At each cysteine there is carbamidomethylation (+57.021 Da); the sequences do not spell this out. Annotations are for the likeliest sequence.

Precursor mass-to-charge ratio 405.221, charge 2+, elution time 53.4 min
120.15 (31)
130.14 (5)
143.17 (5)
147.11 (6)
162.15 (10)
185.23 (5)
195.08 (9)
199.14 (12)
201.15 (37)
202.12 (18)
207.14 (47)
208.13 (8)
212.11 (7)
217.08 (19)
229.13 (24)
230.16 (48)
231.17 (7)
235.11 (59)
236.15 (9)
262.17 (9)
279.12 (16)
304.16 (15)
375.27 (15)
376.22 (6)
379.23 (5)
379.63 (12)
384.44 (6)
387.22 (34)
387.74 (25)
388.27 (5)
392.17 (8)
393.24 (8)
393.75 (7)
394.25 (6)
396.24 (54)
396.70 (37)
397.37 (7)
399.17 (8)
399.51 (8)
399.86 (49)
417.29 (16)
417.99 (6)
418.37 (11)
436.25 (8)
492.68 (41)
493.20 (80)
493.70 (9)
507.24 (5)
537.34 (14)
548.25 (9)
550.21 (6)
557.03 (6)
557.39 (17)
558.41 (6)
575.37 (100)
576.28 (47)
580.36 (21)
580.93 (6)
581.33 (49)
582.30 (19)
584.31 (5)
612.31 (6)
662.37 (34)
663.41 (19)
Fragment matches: [(130.14, "y1-NH3"), (147.11, "y1"), (207.14, "a2"), (217.08, "b2-H2O"), (235.11, "b2"), (262.17, "y2"), (304.16, "b3-H2O"), (375.27, "y3"), (396.24, "precursor-H2O++"), (417.29, "b4-H2O"), (548.25, "b5"), (557.39, "y5-H2O"), (575.37, "y5"), (576.28, "y5 isotope"), (662.37, "y6")]
Leading candidate: FSSILDK (very strong)
Theoretical neutral mass: 808.4331 Da
Bonds covered: 5 of 6
Source protein: Carbamoyl-phosphate synthase (glutamine-hydrolyzing) (AB1Y20_015083, A0AB34JXG6)
Organism: Prymnesium parvum
Neutral mass: 808.427 Da
Residues the ladder does not order: S3-I4

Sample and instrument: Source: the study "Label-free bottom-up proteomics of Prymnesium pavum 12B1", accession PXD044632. Material from Prymnesium parvum was analysed. Sample details: strain: 12B1; material: lyophilized cell pellet; extract: tryptic peptides (urea/SDS lysate). Digested with trypsin. Note that the data were acquired on Orbitrap Fusion with CID fragmentation. Low-resolution MS/MS; allow 0.5 m/z on fragment masses.